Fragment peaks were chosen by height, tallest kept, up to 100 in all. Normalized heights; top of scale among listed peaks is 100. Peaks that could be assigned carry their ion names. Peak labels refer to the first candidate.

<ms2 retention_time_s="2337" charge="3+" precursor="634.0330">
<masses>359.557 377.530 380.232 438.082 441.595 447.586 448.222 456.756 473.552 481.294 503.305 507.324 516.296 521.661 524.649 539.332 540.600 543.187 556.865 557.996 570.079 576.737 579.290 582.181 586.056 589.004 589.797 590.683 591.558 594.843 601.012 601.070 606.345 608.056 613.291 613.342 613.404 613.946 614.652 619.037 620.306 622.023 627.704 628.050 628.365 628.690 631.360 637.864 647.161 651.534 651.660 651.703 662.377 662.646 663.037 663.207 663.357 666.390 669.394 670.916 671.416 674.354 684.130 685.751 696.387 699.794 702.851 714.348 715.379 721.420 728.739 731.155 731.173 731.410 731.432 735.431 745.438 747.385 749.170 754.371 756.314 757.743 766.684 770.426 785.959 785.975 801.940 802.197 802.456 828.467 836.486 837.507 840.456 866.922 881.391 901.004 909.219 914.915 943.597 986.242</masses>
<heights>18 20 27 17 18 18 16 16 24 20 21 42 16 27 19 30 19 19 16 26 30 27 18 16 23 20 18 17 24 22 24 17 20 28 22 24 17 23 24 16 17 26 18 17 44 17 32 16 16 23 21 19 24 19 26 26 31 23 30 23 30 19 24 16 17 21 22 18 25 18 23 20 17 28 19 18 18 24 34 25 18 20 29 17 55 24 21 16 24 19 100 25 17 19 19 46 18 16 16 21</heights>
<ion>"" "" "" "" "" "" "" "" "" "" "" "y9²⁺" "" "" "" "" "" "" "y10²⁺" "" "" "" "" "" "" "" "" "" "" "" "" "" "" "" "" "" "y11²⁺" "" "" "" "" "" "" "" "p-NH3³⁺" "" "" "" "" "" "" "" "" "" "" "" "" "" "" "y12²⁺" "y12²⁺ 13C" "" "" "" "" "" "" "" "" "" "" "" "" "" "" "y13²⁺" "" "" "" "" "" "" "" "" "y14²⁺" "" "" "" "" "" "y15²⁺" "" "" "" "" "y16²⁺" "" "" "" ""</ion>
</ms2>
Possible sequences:
#1 VETTEDLVAKLKEVGRI (99%)
Precursor mass error: +5.0 ppm
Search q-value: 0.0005
Protein match: Electron transfer flavoprotein subunit beta (Etfb, Q9DCW4)
Position in protein: 239-255

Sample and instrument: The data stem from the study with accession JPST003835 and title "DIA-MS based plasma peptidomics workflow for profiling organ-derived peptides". Source organism: Mus musculus. Sample details: material: liver; extract: endogenous peptide extract. Protease treatment was omitted before the peptides were measured. Acquisition was done on timsTOF HT.